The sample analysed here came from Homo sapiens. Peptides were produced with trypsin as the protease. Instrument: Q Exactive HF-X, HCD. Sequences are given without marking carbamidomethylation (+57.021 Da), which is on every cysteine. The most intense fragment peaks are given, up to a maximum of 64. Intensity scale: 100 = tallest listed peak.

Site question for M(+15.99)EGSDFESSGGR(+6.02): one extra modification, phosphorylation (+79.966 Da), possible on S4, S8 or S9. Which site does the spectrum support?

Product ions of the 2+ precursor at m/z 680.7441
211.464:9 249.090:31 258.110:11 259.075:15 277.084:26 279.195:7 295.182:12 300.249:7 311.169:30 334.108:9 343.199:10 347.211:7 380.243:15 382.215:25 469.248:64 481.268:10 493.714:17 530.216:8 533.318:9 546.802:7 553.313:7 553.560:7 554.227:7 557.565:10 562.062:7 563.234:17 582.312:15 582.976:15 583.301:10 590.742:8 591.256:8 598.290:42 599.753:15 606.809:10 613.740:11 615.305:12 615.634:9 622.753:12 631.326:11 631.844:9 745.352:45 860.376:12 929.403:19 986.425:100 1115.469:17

Placement on S4 fits y5 at 469.248, y6 at 598.290 and y7 at 745.352; placement on S8 does not. The ion evidence from y5 at 469.248, y6 at 598.290 and y7 at 745.352 matches a modified S4 and not a modification on S9. It is on S4, making the peptide M(+15.99)EGS(+79.97)DFESSGGR(+6.02).

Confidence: 0.99
Fragment assignments:
- y3, 295.182
- y4, 382.215
- y5, 469.248
- y6, 598.290
- y7, 745.352
- y8, 860.376
- b2, 277.084
- b3, 334.108
- y9-H3PO4, 929.403
- y10-H3PO4, 986.425
- y10-H3PO4++, 493.714
- y11-H3PO4, 1115.469
- b2-H2O, 259.075
- a2, 249.090